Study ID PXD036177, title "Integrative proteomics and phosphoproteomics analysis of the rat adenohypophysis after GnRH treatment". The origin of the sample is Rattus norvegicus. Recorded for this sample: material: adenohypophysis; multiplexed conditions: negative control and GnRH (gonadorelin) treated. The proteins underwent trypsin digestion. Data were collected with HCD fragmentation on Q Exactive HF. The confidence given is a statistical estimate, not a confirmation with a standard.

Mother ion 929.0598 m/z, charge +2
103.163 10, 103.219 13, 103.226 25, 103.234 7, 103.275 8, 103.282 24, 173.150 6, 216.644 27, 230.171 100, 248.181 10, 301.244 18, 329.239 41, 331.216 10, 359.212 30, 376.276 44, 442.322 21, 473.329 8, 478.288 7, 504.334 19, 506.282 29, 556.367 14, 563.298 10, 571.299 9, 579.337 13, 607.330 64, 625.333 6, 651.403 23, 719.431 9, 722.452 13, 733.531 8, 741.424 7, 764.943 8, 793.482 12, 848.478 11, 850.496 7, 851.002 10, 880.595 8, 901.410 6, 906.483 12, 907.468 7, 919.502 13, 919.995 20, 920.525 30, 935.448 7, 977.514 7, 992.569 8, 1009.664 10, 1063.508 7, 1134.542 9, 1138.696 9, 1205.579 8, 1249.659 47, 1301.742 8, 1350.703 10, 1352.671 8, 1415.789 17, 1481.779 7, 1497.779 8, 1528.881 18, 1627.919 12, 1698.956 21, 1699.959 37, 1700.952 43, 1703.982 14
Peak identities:
230.171	whole tag
301.244	a_1
329.239	b_1
376.276	y_1
442.322	b_2
556.367	b_3
719.431	b_4
733.531	y_2
741.424	b_8^2
764.943	y_8^2
848.478	b_5
880.595	y_3
977.514	b_6
1138.696	y_5
1301.742	y_6
1415.789	y_7
1528.881	y_8
Candidate: [+229.1629]-VINYEEFK[+229.1629]K[+229.1629] (secure, 99%)
Formula: C79[13C]12H144N15[15N]3O22 | Bonds covered: 8 of 8 | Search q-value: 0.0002 | From protein: Tubulin polymerization-promoting protein family member 3 (Tppp3, Q5PPN5) | Residues: 69-77 | Stretches of unproven order: none
Probable co-eluting peptide: [+229.1629]-EFTPC[+57.0215]AQAAFQK[+229.1629] [z=2] - y_2 504.334, b_2 506.282, b_3 607.330, y_3 651.403, y_5 793.482, b_6 935.448, y_7 992.569, b_7 1063.508, b_8 1134.542, b_9 1205.579, y_9 1249.659, y_10 1350.703, y_11 1497.779